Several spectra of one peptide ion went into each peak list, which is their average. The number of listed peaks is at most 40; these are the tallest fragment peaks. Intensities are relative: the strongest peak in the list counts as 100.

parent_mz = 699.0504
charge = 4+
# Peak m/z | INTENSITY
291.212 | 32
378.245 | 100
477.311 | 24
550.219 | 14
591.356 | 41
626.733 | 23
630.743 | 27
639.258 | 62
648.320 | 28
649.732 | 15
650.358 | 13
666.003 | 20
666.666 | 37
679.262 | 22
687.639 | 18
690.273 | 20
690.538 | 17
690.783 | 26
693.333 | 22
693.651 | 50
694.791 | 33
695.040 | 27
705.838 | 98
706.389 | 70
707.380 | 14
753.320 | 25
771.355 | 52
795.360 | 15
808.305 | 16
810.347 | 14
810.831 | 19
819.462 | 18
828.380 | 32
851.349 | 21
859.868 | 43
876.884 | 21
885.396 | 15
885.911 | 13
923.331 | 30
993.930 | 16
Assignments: y1 at 291.212, y8²⁺ at 648.320, y9²⁺ at 705.838, y10²⁺ at 771.355, y11²⁺ at 828.380, y12²⁺ at 885.396, b3 at 550.219, b4 at 679.262, b5 at 808.305, b6 at 923.331, y12-NH3²⁺ at 876.884, p-NH3⁴⁺ at 694.791, p-NH3⁴⁺ 13C at 695.040, y12²⁺ 13C at 885.911
First choice: (+144.10)-C(+57.02)MNEEDTNNMDEDEK(+144.10)NNMK(+144.10) (prob. 0.99)
Modified residues: an iTRAQ 4-plex tag on the N-terminus, carbamidomethylation on C1, an iTRAQ 4-plex tag on K15 and an iTRAQ 4-plex tag on K19
Theoretical neutral mass: 2792.1723 Da
Matched intensity: 36%
Residues whose order the peaks leave open: C1-N3, E12-M18

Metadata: The sample was sourced from Plasmodium falciparum. Peptide fragmentation: HCD.